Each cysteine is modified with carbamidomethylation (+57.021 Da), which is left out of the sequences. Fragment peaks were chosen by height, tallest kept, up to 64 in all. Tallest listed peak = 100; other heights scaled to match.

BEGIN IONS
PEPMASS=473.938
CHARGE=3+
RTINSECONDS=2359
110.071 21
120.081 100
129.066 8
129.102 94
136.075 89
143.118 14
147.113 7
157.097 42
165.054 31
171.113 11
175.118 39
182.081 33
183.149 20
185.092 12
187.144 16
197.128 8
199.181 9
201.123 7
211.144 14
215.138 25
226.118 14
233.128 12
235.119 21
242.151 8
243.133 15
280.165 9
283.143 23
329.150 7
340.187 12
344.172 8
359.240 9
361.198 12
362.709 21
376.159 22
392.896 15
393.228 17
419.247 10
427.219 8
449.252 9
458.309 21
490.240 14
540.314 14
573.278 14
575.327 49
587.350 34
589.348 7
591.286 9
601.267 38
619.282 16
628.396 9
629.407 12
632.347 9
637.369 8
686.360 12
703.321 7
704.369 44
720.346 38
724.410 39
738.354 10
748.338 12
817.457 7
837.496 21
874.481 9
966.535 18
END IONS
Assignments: immonium H at 110.071, a(2) at 129.102, b(2) at 157.097, y(1) at 175.118, b(3)-H2O at 226.118, internal PIE at 340.187, y(3) at 359.240, y(6)^2 at 362.709, y(10)^3 at 392.896, y(10)^3+i at 393.228, y(7)^2 at 419.247, internal SPIE at 427.219, y(4) at 458.309, y(9)^2 at 540.314, y(5) at 587.350, y(11)^2 at 632.347, y(6) at 724.410, y(7) at 837.496, y(8) at 966.535
Candidate peptides:
1. GVSPIEIHEVLAR, probability 99%
Modifications: none
Elemental formula: C63H106N18O19
Matched intensity: 35%
Bonds covered: 10 of 12
Stretches of unproven order: G1-V2, L11-A12

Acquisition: The protein sample was treated with trypsin for digestion. The peptide ions were fragmented by HCD; the mass spectrometer was Q Exactive.